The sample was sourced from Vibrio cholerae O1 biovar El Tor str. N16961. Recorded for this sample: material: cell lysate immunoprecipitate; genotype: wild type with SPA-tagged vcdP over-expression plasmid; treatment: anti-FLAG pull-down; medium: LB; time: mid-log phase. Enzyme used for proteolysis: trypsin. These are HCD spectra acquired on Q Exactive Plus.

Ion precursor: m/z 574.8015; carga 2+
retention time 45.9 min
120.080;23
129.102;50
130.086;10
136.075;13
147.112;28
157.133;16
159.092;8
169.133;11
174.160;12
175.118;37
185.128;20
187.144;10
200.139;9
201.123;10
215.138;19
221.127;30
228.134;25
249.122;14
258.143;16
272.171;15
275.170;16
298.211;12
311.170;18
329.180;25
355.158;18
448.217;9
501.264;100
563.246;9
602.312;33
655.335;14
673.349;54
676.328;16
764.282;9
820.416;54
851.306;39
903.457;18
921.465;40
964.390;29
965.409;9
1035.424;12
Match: GGITFATPEQK
ID confidence: very strong
Could also be: none found
PTMs: none | Monoisotopic mass: 1147.5873 Da | Mass error: +1.0 ppm | Share of listed intensity explained: 69% | Source protein: Mce/MlaD domain-containing protein (VC_1501, Q9KRY2) | Protein positions: 837-847 | Measured neutral mass: 1147.588 Da
Peaks accounted for: 501.264 -> y4 | 673.349 -> y6 | 820.416 -> y7 | 129.102 -> y1-H2O | 921.465 -> y8 | 602.312 -> y5 | 221.127 -> internal TF-CO | 147.112 -> y1 | 329.180 -> b4 | 228.134 -> b3 | 120.080 -> imm F | 215.138 -> internal IT | 355.158 -> internal PEQ | 311.170 -> b4-H2O | 903.457 -> y8-H2O | 275.170 -> y2 | 258.143 -> y2-NH3 | 655.335 -> y6-H2O | 249.122 -> internal TF | 130.086 -> y1-NH3 | 187.144 -> internal IT-CO | 200.139 -> a3